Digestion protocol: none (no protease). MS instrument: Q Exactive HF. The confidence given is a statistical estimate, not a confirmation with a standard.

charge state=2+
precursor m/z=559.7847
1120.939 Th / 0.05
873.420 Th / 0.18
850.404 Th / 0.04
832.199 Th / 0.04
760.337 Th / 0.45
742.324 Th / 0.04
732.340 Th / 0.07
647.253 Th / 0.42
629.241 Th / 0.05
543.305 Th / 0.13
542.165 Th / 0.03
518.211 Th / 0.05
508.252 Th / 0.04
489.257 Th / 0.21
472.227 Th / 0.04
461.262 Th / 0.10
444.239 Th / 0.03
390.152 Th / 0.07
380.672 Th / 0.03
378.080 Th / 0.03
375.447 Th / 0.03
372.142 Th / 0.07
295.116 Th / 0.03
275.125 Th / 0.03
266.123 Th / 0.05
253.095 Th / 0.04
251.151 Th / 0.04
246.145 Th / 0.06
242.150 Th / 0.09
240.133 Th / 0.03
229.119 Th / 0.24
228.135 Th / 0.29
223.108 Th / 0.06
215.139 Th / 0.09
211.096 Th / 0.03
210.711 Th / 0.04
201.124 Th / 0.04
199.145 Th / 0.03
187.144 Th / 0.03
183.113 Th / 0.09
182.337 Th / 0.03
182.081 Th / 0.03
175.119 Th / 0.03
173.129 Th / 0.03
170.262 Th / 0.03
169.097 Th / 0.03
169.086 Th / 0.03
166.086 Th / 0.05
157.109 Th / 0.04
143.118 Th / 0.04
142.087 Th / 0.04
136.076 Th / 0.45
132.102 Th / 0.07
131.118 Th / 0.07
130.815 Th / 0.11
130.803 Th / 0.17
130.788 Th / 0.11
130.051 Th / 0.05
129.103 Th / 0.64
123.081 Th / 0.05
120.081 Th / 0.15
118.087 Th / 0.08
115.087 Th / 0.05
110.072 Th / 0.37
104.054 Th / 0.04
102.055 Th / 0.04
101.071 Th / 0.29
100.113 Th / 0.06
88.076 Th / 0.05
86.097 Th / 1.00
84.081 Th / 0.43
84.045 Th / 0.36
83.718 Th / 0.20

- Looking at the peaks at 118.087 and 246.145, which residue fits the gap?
  Taking the difference yields 128.058, in agreement with glutamine (Q), residue mass 128.059.

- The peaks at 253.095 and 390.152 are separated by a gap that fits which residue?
  Observed 137.057, residue mass 137.059, matched to histidine (H).

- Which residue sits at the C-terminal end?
  Valine (V).

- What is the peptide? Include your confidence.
  DHHQEILQV, 99%

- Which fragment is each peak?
  84.045: immonium E-H2O
86.097: immonium L/I
101.071: immonium Q
102.055: immonium E
110.072: immonium H
118.087: y(1)
228.135: y(2)-H2O
229.119: y(2)-NH3
246.145: y(2)
253.095: b(2)
372.142: b(3)-H2O
380.672: b(6)++
390.152: b(3)
508.252: internal-HQEI
518.211: b(4)
629.241: b(5)-H2O
647.253: b(5)
732.340: a(6)
742.324: b(6)-H2O
760.337: b(6)
873.420: b(7)